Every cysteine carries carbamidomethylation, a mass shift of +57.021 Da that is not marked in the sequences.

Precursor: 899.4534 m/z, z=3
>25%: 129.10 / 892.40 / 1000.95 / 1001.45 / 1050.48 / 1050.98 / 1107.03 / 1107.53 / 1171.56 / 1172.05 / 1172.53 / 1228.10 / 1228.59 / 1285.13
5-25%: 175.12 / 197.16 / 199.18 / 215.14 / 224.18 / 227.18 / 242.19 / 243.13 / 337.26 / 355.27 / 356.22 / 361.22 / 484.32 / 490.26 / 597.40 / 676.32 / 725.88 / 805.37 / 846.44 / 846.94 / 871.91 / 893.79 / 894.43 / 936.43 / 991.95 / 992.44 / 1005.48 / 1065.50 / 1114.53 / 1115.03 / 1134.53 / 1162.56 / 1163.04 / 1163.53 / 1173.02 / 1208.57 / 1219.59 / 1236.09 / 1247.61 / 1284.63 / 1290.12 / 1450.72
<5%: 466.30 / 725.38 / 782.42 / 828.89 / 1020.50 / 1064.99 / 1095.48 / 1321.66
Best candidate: KLIELVEESGISELEISEGEESVR, carrying a sodium ion in place of a proton (+21.982 Da) at an undetermined site, probable
Protein: Biotin carboxyl carrier protein of acetyl-CoA carboxylase (accB, P0ABE0)
Organism: Escherichia coli
Measured neutral mass: 2695.338 Da
Ion assignments: 175.12 y1, 361.22 y3, 490.26 y4, 676.32 y6, 805.37 y7, 892.40 y8, 1005.48 y9, 1134.53 y10, 1247.61 y11, 936.43 y17(2+), 1000.95 y18(2+), 1050.48 y19(2+), 1107.03 y20(2+), 1228.10 y22(2+), 1284.63 y23(2+), 242.19 b2, 355.27 b3, 484.32 b4, 597.40 b5, 725.38 b13(2+), 846.44 b15(2+), 991.95 y18-H2O(2+), 992.44 y18-NH3(2+), 1163.04 y21-NH3(2+), 1219.59 y22-NH3(2+), 224.18 b2-H2O, 337.26 b3-H2O, 466.30 b4-H2O, 893.79 p-NH3(3+), 356.22 int LIE, 725.88 b13(2+) M+1, 846.94 b15(2+) M+1, 1001.45 y18(2+) M+1, 1050.98 y19(2+) M+1, 1107.53 y20(2+) M+1

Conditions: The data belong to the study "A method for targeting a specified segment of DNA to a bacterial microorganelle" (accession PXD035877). The biological source of the sample is Escherichia coli. The study repurposes the Citrobacter freundii propanediol utilisation (Pdu) microcompartment, expressed in Escherichia coli, to package a specified DNA segment via an engineered LacI repressor targeted into the shell lumen. Twin-Strep-tagged microcompartments were affinity-purified, separated by SDS-PAGE, and selected gel bands were analysed by mass spectrometry to identify shell proteins and the PduD(1-18)-LacI-EGFP fusion. Experimental condition: strain: JW0336 (Keio collection, lacI deletion); material: affinity-purified Pdu microcompartments; treatment: L-arabinose induction; dose: 0.4% L-arabinose; time: 1 h induction; medium: M9 minimal medium with 0.2% glucose; extract: SDS-PAGE gel band tryptic digest; method: nanoLC C18, solariX XR FT-ICR, HCD MS/MS. The digest was prepared with trypsin. Frag. method: HCD.